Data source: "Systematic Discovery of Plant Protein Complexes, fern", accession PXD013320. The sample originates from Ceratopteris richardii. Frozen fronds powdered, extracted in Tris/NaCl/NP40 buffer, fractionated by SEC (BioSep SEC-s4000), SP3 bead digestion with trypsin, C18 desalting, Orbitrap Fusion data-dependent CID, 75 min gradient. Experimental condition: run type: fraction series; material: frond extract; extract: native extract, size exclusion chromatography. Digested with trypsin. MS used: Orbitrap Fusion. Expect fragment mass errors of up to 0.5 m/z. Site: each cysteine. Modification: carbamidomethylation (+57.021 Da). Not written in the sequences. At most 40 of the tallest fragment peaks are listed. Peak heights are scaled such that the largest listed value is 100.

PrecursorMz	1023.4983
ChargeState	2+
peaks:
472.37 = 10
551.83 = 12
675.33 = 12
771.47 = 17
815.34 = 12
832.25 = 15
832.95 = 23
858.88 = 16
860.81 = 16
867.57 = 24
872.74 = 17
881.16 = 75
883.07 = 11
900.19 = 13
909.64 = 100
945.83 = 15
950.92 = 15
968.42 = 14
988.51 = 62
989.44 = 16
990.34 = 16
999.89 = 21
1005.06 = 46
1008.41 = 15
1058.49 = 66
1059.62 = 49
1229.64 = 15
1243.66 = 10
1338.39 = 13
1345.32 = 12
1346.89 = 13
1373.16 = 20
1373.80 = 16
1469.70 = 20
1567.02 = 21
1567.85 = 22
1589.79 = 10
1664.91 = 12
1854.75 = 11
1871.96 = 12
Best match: VEGPPPPSGGLPGTENADQAR, 90%
Formula: C86H136N26O32
Calculated monoisotopic mass: 2044.9814 Da
Backbone bonds with an ion: 6 of 20
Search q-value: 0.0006
Observed mass: 2044.982 Da
Peak assignments: 1058.49 y10 | 1469.70 y15 | 881.16 y18^2+ | 909.64 y19^2+ | 988.51 b11 | 1243.66 b14 | 1871.96 b20 | 989.44 b11 M+1 | 1059.62 y10 M+1